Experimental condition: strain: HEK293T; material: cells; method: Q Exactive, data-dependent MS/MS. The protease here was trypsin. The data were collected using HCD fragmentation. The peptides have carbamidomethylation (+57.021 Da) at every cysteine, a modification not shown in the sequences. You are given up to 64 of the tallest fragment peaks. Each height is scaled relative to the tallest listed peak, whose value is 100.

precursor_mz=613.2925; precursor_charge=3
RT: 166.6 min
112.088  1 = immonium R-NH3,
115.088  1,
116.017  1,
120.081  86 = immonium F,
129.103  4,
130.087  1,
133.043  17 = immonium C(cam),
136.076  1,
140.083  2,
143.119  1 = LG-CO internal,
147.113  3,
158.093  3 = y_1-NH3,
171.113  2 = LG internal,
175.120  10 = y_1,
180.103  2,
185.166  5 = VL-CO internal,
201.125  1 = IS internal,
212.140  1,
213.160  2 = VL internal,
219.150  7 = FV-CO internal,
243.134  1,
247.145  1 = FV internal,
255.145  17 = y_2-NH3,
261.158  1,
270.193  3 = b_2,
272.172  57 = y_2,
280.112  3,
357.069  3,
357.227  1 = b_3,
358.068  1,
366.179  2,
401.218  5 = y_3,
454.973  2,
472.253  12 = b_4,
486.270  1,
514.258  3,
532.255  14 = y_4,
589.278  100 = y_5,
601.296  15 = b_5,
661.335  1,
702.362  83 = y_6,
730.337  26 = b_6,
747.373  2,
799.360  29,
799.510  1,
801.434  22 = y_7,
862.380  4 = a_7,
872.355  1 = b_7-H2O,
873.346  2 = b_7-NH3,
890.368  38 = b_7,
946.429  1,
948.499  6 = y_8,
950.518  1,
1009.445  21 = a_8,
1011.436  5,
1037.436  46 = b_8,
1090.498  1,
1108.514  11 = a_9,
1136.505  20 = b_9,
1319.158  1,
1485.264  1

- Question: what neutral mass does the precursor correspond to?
  By the relation M = (m/z − 1.00728) × 3, M is 1836.856 Da.

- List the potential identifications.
  RISDEECFVLGMEPR (confidence 0.99)